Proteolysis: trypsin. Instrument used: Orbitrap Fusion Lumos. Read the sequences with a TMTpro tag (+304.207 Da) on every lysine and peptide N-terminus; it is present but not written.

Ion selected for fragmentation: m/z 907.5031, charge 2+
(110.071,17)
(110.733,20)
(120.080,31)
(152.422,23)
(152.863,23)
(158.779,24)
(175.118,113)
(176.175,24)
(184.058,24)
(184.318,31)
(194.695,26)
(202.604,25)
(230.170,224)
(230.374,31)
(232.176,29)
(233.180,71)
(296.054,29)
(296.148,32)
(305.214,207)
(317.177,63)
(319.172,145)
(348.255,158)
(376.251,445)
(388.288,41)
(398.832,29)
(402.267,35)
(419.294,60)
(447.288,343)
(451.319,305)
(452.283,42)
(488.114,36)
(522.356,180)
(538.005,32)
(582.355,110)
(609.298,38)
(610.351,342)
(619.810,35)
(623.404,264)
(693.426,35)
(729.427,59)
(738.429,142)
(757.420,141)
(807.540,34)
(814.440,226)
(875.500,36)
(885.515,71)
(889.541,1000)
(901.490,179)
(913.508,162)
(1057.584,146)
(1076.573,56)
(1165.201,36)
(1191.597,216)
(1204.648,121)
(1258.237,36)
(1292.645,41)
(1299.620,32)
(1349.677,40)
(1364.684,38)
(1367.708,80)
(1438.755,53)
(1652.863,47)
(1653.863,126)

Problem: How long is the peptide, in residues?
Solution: The peptide has 11 residues.

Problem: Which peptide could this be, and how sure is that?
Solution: AAYFGVYDTAK
Probability: 99%
Runners-up: none

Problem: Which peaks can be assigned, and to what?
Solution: 120.08 immonium F, 305.21 whole tag, 348.26 a1+, 376.25 b1+, 419.29 a2+, 447.29 b2+, 451.32 y1+, 522.36 y2+, 582.36 a3+, 610.35 b3+, 623.40 y3+, 729.43 a4+, 738.43 y4+, 757.42 b4+, 814.44 b5+, 885.52 a6+, 901.49 y5+, 913.51 b6+, 1057.58 y7+, 1076.57 b7+, 1191.60 b8+, 1204.65 y8+, 1292.65 b9+, 1367.71 y9+, 1438.76 y10+

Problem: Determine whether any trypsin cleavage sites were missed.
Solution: There are none.